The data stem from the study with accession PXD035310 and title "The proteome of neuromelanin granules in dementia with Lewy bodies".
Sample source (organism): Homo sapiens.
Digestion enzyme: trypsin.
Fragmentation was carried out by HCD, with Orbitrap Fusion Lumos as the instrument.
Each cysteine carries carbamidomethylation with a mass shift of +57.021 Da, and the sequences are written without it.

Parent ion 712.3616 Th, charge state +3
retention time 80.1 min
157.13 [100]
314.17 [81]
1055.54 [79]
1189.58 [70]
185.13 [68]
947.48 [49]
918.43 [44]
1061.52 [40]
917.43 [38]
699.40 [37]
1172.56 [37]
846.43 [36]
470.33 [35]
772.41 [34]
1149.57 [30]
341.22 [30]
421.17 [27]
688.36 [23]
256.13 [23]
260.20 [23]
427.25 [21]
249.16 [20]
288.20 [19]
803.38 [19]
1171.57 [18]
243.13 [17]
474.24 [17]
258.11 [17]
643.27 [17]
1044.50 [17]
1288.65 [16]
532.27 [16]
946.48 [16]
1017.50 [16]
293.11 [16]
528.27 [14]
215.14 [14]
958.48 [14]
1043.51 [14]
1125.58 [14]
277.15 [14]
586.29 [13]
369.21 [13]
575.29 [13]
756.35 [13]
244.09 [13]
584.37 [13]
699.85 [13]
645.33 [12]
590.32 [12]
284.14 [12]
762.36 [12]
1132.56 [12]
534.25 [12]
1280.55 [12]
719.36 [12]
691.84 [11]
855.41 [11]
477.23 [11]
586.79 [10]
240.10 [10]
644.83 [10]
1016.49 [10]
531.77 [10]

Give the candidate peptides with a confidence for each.
AIEIYEQVGANTM[+15.9949]DNPLLK
Reliability: 99%

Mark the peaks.
a2 at 157.13, b3 at 314.17, y11 at 1189.58, b2 at 185.13, y8 at 947.48, y9 at 1061.52, y6 at 699.40, y11-NH3 at 1172.56, y7 at 846.43, y4 at 470.33, int YEQ at 421.17, y2 at 260.20, b4 at 427.25, int IY-CO at 249.16, b11-NH3 at 1171.57, int IE at 243.13, y8²⁺ at 474.24, int EQ at 258.11, y9-NH3 at 1044.50, y12 at 1288.65, b8 at 946.48, int YE at 293.11, int IE-CO at 215.14, y9-H2O at 1043.51, int IY at 277.15, y11-H2O²⁺ at 586.29, y5 at 584.37, y13-H2O²⁺ at 699.85, y12²⁺ 13C at 645.33, b5 at 590.32, y10 at 1132.56, int IYEQ at 534.25, b6 at 719.36, y11-NH3²⁺ at 586.79, int EQ-H2O at 240.10, y12²⁺ at 644.83
Probable second peptide in the scan: DQQEAALVDM[+15.9949]VNDGVEDLR (3+, m/z 711.66): b2 at 244.09, y2 at 288.20, y4 at 532.27, b6 at 643.27, y6 at 688.36, b7 at 756.35, y7 at 803.38, b8 at 855.41, y8 at 917.43, y9 at 1016.49